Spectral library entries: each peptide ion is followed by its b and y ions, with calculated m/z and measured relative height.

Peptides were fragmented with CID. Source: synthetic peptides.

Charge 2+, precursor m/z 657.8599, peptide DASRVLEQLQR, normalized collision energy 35
mz:187.071 | intensity:0.4 | ann:b2
mz:265.140 | intensity:0.2 | ann:b5++
mz:274.103 | intensity:0.7 | ann:b3
mz:303.178 | intensity:2.1 | ann:y2
mz:337.185 | intensity:0.3 | ann:y5++
mz:386.203 | intensity:1.0 | ann:b7++
mz:416.262 | intensity:3.0 | ann:y3
mz:430.204 | intensity:4.6 | ann:b4
mz:443.261 | intensity:0.4 | ann:y7++
mz:450.233 | intensity:1.4 | ann:b8++
mz:506.775 | intensity:0.8 | ann:b9++
mz:521.312 | intensity:1.8 | ann:y8++
mz:529.273 | intensity:2.8 | ann:b5
mz:544.320 | intensity:25.8 | ann:y4
mz:564.828 | intensity:4.4 | ann:y9++
mz:600.346 | intensity:100.0 | ann:y10++
mz:642.357 | intensity:7.8 | ann:b6
mz:673.363 | intensity:9.4 | ann:y5
mz:771.400 | intensity:23.0 | ann:b7
mz:786.447 | intensity:17.9 | ann:y6
mz:885.515 | intensity:16.7 | ann:y7
mz:899.458 | intensity:9.4 | ann:b8
mz:1012.542 | intensity:6.8 | ann:b9
mz:1041.616 | intensity:0.1 | ann:y8
mz:1128.648 | intensity:0.1 | ann:y9
mz:1140.601 | intensity:10.1 | ann:b10
mz:1199.686 | intensity:0.1 | ann:y10

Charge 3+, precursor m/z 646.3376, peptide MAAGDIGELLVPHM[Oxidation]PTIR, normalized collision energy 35
mz:175.119 | intensity:0.2 | ann:y1
mz:195.129 | intensity:0.1 | ann:y3++
mz:203.085 | intensity:6.6 | ann:b2
mz:274.122 | intensity:7.1 | ann:b3
mz:288.203 | intensity:2.0 | ann:y2
mz:317.173 | intensity:0.4 | ann:y5++
mz:331.143 | intensity:4.1 | ann:b4
mz:385.703 | intensity:15.8 | ann:y6++
mz:389.251 | intensity:2.0 | ann:y3
mz:434.229 | intensity:24.8 | ann:y7++
mz:446.170 | intensity:7.5 | ann:b5
mz:483.763 | intensity:32.9 | ann:y8++
mz:486.303 | intensity:8.4 | ann:y4
mz:540.305 | intensity:11.9 | ann:y9++
mz:559.254 | intensity:13.0 | ann:b6
mz:596.847 | intensity:13.5 | ann:y10++
mz:616.276 | intensity:7.5 | ann:b7
mz:633.339 | intensity:13.1 | ann:y5
mz:652.837 | intensity:1.4 | ann:b13++
mz:661.368 | intensity:3.7 | ann:y11++
mz:689.879 | intensity:61.6 | ann:y12++
mz:726.355 | intensity:2.0 | ann:b14++
mz:745.319 | intensity:3.6 | ann:b8
mz:746.421 | intensity:46.1 | ann:y13++
mz:770.398 | intensity:3.9 | ann:y6
mz:803.935 | intensity:9.2 | ann:y14++
mz:825.405 | intensity:1.2 | ann:b16++
mz:832.445 | intensity:51.7 | ann:y15++
mz:858.403 | intensity:5.6 | ann:b9
mz:867.964 | intensity:100.0 | ann:y16++
mz:881.947 | intensity:6.4 | ann:b17++
mz:903.483 | intensity:50.6 | ann:y17++
mz:966.519 | intensity:4.3 | ann:y8
mz:971.487 | intensity:17.1 | ann:b10
mz:1070.555 | intensity:4.0 | ann:b11
mz:1079.603 | intensity:1.4 | ann:y9
mz:1192.687 | intensity:0.5 | ann:y10

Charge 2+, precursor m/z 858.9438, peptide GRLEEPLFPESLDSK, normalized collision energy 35
mz:327.214 | intensity:0.7 | ann:b3
mz:349.172 | intensity:4.0 | ann:y3
mz:388.195 | intensity:0.2 | ann:y7++
mz:398.222 | intensity:0.2 | ann:b7++
mz:456.257 | intensity:8.7 | ann:b4
mz:461.729 | intensity:0.5 | ann:y8++
mz:462.256 | intensity:2.3 | ann:y4
mz:518.271 | intensity:0.1 | ann:y9++
mz:520.282 | intensity:0.4 | ann:b9++
mz:549.288 | intensity:14.6 | ann:y5
mz:566.798 | intensity:0.4 | ann:y10++
mz:585.299 | intensity:25.7 | ann:b5
mz:628.320 | intensity:0.6 | ann:b11++
mz:631.319 | intensity:0.8 | ann:y11++
mz:678.330 | intensity:2.1 | ann:y6
mz:682.352 | intensity:1.7 | ann:b6
mz:684.862 | intensity:1.0 | ann:b12++
mz:742.375 | intensity:1.9 | ann:b13++
mz:752.383 | intensity:1.7 | ann:y13++
mz:775.383 | intensity:79.6 | ann:y7
mz:785.891 | intensity:2.1 | ann:b14++
mz:795.436 | intensity:23.9 | ann:b7
mz:830.433 | intensity:4.3 | ann:y14++
mz:922.452 | intensity:13.2 | ann:y8
mz:942.504 | intensity:100.0 | ann:b8
mz:1035.536 | intensity:1.9 | ann:y9
mz:1039.557 | intensity:2.0 | ann:b9
mz:1132.589 | intensity:25.4 | ann:y10
mz:1168.600 | intensity:17.2 | ann:b10
mz:1255.632 | intensity:3.4 | ann:b11
mz:1261.631 | intensity:5.3 | ann:y11
mz:1368.716 | intensity:8.3 | ann:b12
mz:1390.674 | intensity:1.0 | ann:y12
mz:1483.743 | intensity:36.8 | ann:b13
mz:1503.758 | intensity:2.5 | ann:y13
mz:1570.775 | intensity:4.4 | ann:b14
mz:1659.859 | intensity:0.1 | ann:y14

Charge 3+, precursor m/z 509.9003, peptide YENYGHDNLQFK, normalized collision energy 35
mz:147.113 | intensity:0.4 | ann:y1
mz:268.166 | intensity:0.1 | ann:y4++
mz:293.113 | intensity:12.0 | ann:b2
mz:294.181 | intensity:2.9 | ann:y2
mz:382.654 | intensity:1.1 | ann:b6++
mz:382.701 | intensity:1.1 | ann:y6++
mz:407.156 | intensity:1.2 | ann:b3
mz:422.240 | intensity:0.8 | ann:y3
mz:440.167 | intensity:1.0 | ann:b7++
mz:451.230 | intensity:2.0 | ann:y7++
mz:479.741 | intensity:7.7 | ann:y8++
mz:535.324 | intensity:0.6 | ann:y4
mz:553.731 | intensity:0.5 | ann:b9++
mz:561.272 | intensity:6.3 | ann:y9++
mz:570.219 | intensity:0.5 | ann:b4
mz:618.294 | intensity:100.0 | ann:y10++
mz:627.241 | intensity:0.1 | ann:b5
mz:649.367 | intensity:1.9 | ann:y5
mz:682.815 | intensity:27.5 | ann:y11++
mz:691.294 | intensity:0.3 | ann:b11++
mz:764.300 | intensity:2.8 | ann:b6
mz:764.394 | intensity:2.8 | ann:y6
mz:901.453 | intensity:0.6 | ann:y7
mz:958.474 | intensity:1.7 | ann:y8
mz:993.370 | intensity:0.1 | ann:b8
mz:1106.454 | intensity:0.1 | ann:b9
mz:1121.537 | intensity:0.1 | ann:y9
mz:1234.512 | intensity:0.1 | ann:b10
mz:1235.580 | intensity:0.1 | ann:y10

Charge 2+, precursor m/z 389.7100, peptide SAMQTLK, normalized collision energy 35
mz:147.113 | intensity:10.7 | ann:y1
mz:159.076 | intensity:24.7 | ann:b2
mz:245.155 | intensity:17.1 | ann:y4++
mz:260.197 | intensity:3.9 | ann:y2
mz:290.117 | intensity:3.6 | ann:b3
mz:310.675 | intensity:18.9 | ann:y5++
mz:346.194 | intensity:3.4 | ann:y6++
mz:361.245 | intensity:5.9 | ann:y3
mz:418.175 | intensity:2.0 | ann:b4
mz:489.303 | intensity:16.1 | ann:y4
mz:519.223 | intensity:3.6 | ann:b5
mz:620.344 | intensity:100.0 | ann:y5
mz:632.307 | intensity:4.2 | ann:b6
mz:691.381 | intensity:3.6 | ann:y6

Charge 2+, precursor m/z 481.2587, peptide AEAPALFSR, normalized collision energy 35
mz:175.119 | intensity:0.9 | ann:y1
mz:201.087 | intensity:49.8 | ann:b2
mz:261.655 | intensity:0.1 | ann:y4++
mz:262.151 | intensity:12.0 | ann:y2
mz:272.124 | intensity:41.4 | ann:b3
mz:297.174 | intensity:0.2 | ann:y5++
mz:345.700 | intensity:51.4 | ann:y6++
mz:369.177 | intensity:1.4 | ann:b4
mz:381.219 | intensity:85.4 | ann:y7++
mz:409.219 | intensity:16.4 | ann:y3
mz:440.214 | intensity:3.1 | ann:b5
mz:445.740 | intensity:1.6 | ann:y8++
mz:522.303 | intensity:6.8 | ann:y4
mz:553.298 | intensity:11.5 | ann:b6
mz:593.341 | intensity:5.5 | ann:y5
mz:690.393 | intensity:100.0 | ann:y6
mz:700.366 | intensity:10.4 | ann:b7
mz:761.430 | intensity:64.7 | ann:y7
mz:787.398 | intensity:1.2 | ann:b8
mz:890.473 | intensity:0.2 | ann:y8

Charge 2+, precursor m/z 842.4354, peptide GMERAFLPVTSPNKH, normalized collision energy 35
mz:284.172 | intensity:1.0 | ann:y2
mz:318.112 | intensity:0.3 | ann:b3
mz:398.215 | intensity:1.9 | ann:y3
mz:403.205 | intensity:0.4 | ann:b7++
mz:440.238 | intensity:0.7 | ann:y8++
mz:474.213 | intensity:4.6 | ann:b4
mz:495.267 | intensity:15.1 | ann:y4
mz:501.265 | intensity:0.2 | ann:b9++
mz:545.250 | intensity:4.3 | ann:b5
mz:570.314 | intensity:0.1 | ann:y10++
mz:582.299 | intensity:10.9 | ann:y5
mz:595.305 | intensity:1.0 | ann:b11++
mz:605.833 | intensity:2.4 | ann:y11++
mz:643.832 | intensity:1.7 | ann:b12++
mz:683.347 | intensity:11.0 | ann:y6
mz:683.883 | intensity:13.5 | ann:y12++
mz:692.318 | intensity:13.6 | ann:b6
mz:700.853 | intensity:2.0 | ann:b13++
mz:748.404 | intensity:4.0 | ann:y13++
mz:764.901 | intensity:9.6 | ann:b14++
mz:782.416 | intensity:3.9 | ann:y7
mz:805.403 | intensity:100.0 | ann:b7
mz:879.468 | intensity:54.3 | ann:y8
mz:902.455 | intensity:3.2 | ann:b8
mz:992.552 | intensity:7.2 | ann:y9
mz:1001.524 | intensity:33.9 | ann:b9
mz:1102.571 | intensity:28.4 | ann:b10
mz:1139.621 | intensity:2.0 | ann:y10
mz:1189.603 | intensity:57.4 | ann:b11
mz:1210.658 | intensity:5.1 | ann:y11
mz:1286.656 | intensity:0.3 | ann:b12
mz:1366.759 | intensity:0.3 | ann:y12
mz:1400.699 | intensity:11.1 | ann:b13
mz:1528.794 | intensity:60.3 | ann:b14

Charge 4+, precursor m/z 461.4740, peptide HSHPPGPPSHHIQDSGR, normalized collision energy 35
mz:153.741 | intensity:0.1 | ann:b4+++
mz:160.090 | intensity:0.1 | ann:y3++
mz:175.119 | intensity:0.9 | ann:y1
mz:181.582 | intensity:0.4 | ann:b3++
mz:186.092 | intensity:0.2 | ann:b5+++
mz:225.098 | intensity:3.0 | ann:b2
mz:230.109 | intensity:0.8 | ann:b4++
mz:232.140 | intensity:1.3 | ann:y2
mz:271.472 | intensity:0.1 | ann:y7+++
mz:278.635 | intensity:0.5 | ann:b5++
mz:281.633 | intensity:0.3 | ann:y5++
mz:298.812 | intensity:0.8 | ann:b9+++
mz:307.146 | intensity:5.4 | ann:b6++
mz:317.158 | intensity:0.6 | ann:y8+++
mz:319.172 | intensity:7.3 | ann:y3
mz:338.175 | intensity:2.7 | ann:y6++
mz:344.498 | intensity:7.8 | ann:b10+++
mz:355.672 | intensity:2.3 | ann:b7++
mz:362.157 | intensity:8.4 | ann:b3
mz:378.520 | intensity:1.1 | ann:y10+++
mz:390.185 | intensity:13.6 | ann:b11+++
mz:404.198 | intensity:6.2 | ann:b8++
mz:406.704 | intensity:14.4 | ann:y7++
mz:410.871 | intensity:11.9 | ann:y11+++
mz:427.879 | intensity:8.5 | ann:b12+++
mz:429.878 | intensity:2.8 | ann:y12+++
mz:434.199 | intensity:5.5 | ann:y4
mz:447.714 | intensity:9.9 | ann:b9++
mz:459.210 | intensity:0.1 | ann:b4
mz:462.229 | intensity:0.2 | ann:y13+++
mz:470.566 | intensity:1.5 | ann:b13+++
mz:475.234 | intensity:1.4 | ann:y8++
mz:494.580 | intensity:100.0 | ann:y14+++
mz:508.908 | intensity:8.0 | ann:b14+++
mz:516.244 | intensity:6.9 | ann:b10++
mz:518.750 | intensity:1.3 | ann:y9++
mz:540.266 | intensity:2.0 | ann:y15+++
mz:556.263 | intensity:2.5 | ann:b5
mz:562.258 | intensity:11.2 | ann:y5
mz:567.276 | intensity:12.4 | ann:y10++
mz:569.277 | intensity:3.9 | ann:y16+++
mz:584.773 | intensity:5.0 | ann:b11++
mz:613.284 | intensity:3.2 | ann:b6
mz:615.802 | intensity:5.5 | ann:y11++
mz:641.315 | intensity:0.8 | ann:b12++
mz:644.313 | intensity:7.6 | ann:y12++
mz:675.342 | intensity:6.7 | ann:y6
mz:692.839 | intensity:8.5 | ann:y13++
mz:705.345 | intensity:0.1 | ann:b13++
mz:710.337 | intensity:0.3 | ann:b7
mz:741.366 | intensity:3.1 | ann:y14++
mz:806.374 | intensity:0.1 | ann:b15++
mz:807.390 | intensity:0.8 | ann:b8
mz:812.401 | intensity:1.0 | ann:y7
mz:894.422 | intensity:0.1 | ann:b9
mz:949.460 | intensity:0.1 | ann:y8
mz:1031.481 | intensity:0.1 | ann:b10
mz:1036.492 | intensity:0.1 | ann:y9
mz:1133.545 | intensity:0.1 | ann:y10

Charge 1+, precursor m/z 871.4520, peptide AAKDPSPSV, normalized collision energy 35
mz:271.176 | intensity:2.4 | ann:b3
mz:302.171 | intensity:55.1 | ann:y3
mz:386.203 | intensity:33.4 | ann:b4
mz:389.203 | intensity:11.4 | ann:y4
mz:483.256 | intensity:4.5 | ann:b5
mz:486.256 | intensity:100.0 | ann:y5
mz:570.288 | intensity:50.6 | ann:b6
mz:601.283 | intensity:42.7 | ann:y6
mz:667.341 | intensity:3.9 | ann:b7
mz:729.378 | intensity:52.1 | ann:y7
mz:754.373 | intensity:18.2 | ann:b8
mz:800.415 | intensity:4.7 | ann:y8

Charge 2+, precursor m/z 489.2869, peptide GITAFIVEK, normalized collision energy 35
mz:147.113 | intensity:1.4 | ann:y1
mz:171.113 | intensity:14.6 | ann:b2
mz:272.160 | intensity:12.1 | ann:b3
mz:276.155 | intensity:7.4 | ann:y2
mz:318.192 | intensity:0.2 | ann:y5++
mz:343.198 | intensity:9.1 | ann:b4
mz:353.710 | intensity:0.1 | ann:y6++
mz:375.224 | intensity:8.6 | ann:y3
mz:404.234 | intensity:35.6 | ann:y7++
mz:460.776 | intensity:0.4 | ann:y8++
mz:603.350 | intensity:8.7 | ann:b6
mz:635.376 | intensity:37.8 | ann:y5
mz:702.419 | intensity:8.4 | ann:b7
mz:706.413 | intensity:24.6 | ann:y6
mz:807.461 | intensity:100.0 | ann:y7
mz:831.461 | intensity:8.4 | ann:b8

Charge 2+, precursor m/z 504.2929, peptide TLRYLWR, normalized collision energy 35
mz:175.119 | intensity:46.4 | ann:y1
mz:215.139 | intensity:12.5 | ann:b2
mz:319.176 | intensity:1.8 | ann:y4++
mz:361.198 | intensity:27.2 | ann:y2
mz:371.240 | intensity:28.2 | ann:b3
mz:397.227 | intensity:19.5 | ann:y5++
mz:417.237 | intensity:6.2 | ann:b6++
mz:453.769 | intensity:16.8 | ann:y6++
mz:474.282 | intensity:41.7 | ann:y3
mz:534.303 | intensity:9.4 | ann:b4
mz:637.346 | intensity:93.5 | ann:y4
mz:647.388 | intensity:60.0 | ann:b5
mz:793.447 | intensity:2.4 | ann:y5
mz:833.467 | intensity:100.0 | ann:b6

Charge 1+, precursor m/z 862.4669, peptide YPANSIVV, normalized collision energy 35
mz:261.123 | intensity:1.7 | ann:b2
mz:330.239 | intensity:1.4 | ann:y3
mz:332.160 | intensity:3.2 | ann:b3
mz:417.271 | intensity:1.1 | ann:y4
mz:446.203 | intensity:13.9 | ann:b4
mz:531.314 | intensity:1.6 | ann:y5
mz:533.235 | intensity:11.1 | ann:b5
mz:602.351 | intensity:1.4 | ann:y6
mz:646.320 | intensity:66.3 | ann:b6
mz:699.404 | intensity:9.8 | ann:y7
mz:745.388 | intensity:100.0 | ann:b7

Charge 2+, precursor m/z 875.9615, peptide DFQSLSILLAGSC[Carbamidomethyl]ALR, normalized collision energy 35
mz:263.103 | intensity:0.4 | ann:b2
mz:288.203 | intensity:2.1 | ann:y2
mz:359.240 | intensity:2.5 | ann:y3
mz:391.161 | intensity:1.1 | ann:b3
mz:424.226 | intensity:1.9 | ann:y8++
mz:478.193 | intensity:1.7 | ann:b4
mz:519.271 | intensity:21.7 | ann:y4
mz:537.310 | intensity:1.0 | ann:y10++
mz:591.277 | intensity:10.2 | ann:b5
mz:606.303 | intensity:23.6 | ann:y5
mz:637.368 | intensity:1.3 | ann:y12++
mz:663.324 | intensity:100.0 | ann:y6
mz:678.309 | intensity:15.0 | ann:b6
mz:680.884 | intensity:0.9 | ann:y13++
mz:734.361 | intensity:59.9 | ann:y7
mz:744.914 | intensity:7.6 | ann:y14++
mz:791.393 | intensity:29.7 | ann:b7
mz:818.448 | intensity:3.0 | ann:y15++
mz:847.445 | intensity:47.2 | ann:y8
mz:904.477 | intensity:20.3 | ann:b8
mz:960.530 | intensity:81.8 | ann:y9
mz:1017.562 | intensity:29.7 | ann:b9
mz:1073.614 | intensity:30.7 | ann:y10
mz:1088.599 | intensity:48.7 | ann:b10
mz:1145.620 | intensity:19.0 | ann:b11
mz:1160.646 | intensity:43.3 | ann:y11
mz:1232.652 | intensity:15.7 | ann:b12
mz:1273.730 | intensity:8.4 | ann:y12
mz:1360.762 | intensity:8.0 | ann:y13
mz:1392.683 | intensity:3.2 | ann:b13
mz:1463.720 | intensity:5.6 | ann:b14
mz:1576.804 | intensity:11.3 | ann:b15